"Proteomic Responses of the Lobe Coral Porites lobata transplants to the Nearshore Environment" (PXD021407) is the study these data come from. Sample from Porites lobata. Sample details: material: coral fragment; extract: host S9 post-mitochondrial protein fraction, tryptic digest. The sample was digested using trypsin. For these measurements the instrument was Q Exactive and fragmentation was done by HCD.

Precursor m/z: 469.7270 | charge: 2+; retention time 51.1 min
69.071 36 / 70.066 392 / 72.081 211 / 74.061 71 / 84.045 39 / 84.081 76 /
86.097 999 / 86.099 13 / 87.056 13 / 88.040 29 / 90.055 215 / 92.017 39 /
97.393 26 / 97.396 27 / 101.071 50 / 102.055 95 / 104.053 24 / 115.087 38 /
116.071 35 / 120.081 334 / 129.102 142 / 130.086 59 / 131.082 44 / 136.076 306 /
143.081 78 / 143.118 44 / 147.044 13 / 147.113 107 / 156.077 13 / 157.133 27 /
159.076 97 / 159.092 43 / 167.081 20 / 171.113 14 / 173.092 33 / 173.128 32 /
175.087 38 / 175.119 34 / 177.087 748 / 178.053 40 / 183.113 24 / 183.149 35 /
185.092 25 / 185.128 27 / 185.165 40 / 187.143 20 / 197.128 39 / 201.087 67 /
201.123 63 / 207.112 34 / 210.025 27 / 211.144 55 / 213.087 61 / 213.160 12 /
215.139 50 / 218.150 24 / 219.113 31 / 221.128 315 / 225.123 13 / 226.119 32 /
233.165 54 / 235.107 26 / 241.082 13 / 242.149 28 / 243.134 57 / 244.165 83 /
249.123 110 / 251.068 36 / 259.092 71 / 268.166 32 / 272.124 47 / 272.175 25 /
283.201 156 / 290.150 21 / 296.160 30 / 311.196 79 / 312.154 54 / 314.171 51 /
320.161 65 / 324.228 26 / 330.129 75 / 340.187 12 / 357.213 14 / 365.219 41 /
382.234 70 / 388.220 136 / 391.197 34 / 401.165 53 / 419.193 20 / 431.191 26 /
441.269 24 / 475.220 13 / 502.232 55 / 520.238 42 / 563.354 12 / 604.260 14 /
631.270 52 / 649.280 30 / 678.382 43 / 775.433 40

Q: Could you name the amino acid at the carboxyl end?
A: It is alanine (A).

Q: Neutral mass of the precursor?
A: The value is 937.439 Da, the product of (m/z − 1.00728) and 2.

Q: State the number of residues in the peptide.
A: It contains 9 residues.

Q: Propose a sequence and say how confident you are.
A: TFAAEEISA
Confidence: high, 99%

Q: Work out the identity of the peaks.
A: y1 at 90.06, y2 at 177.09, b2 at 249.12, b3 at 320.16, b4 at 391.20, b5 at 520.24, b6 at 649.28, y2-H2O at 159.08, b5-H2O at 502.23, b6-H2O at 631.27, a1 at 74.06, a2 at 221.13, int. AA-CO at 115.09, int. AA at 143.08, int. AE-CO at 173.09, int. IS-CO at 173.13, int. IS-H2O at 183.11, int. AE at 201.09, int. IS at 201.12, int. EI-CO at 215.14, int. FA at 219.11, int. EI-H2O at 225.12, int. EE-H2O at 241.08, int. EI at 243.13, int. EE at 259.09, int. AAE at 272.12, int. FAA at 290.15, int. AEE at 330.13, int. AAEE at 401.17, int. FAAE at 419.19, imm(E-H2O) at 84.05, imm(L/I) at 86.10, imm(E) at 102.06, imm(F) at 120.08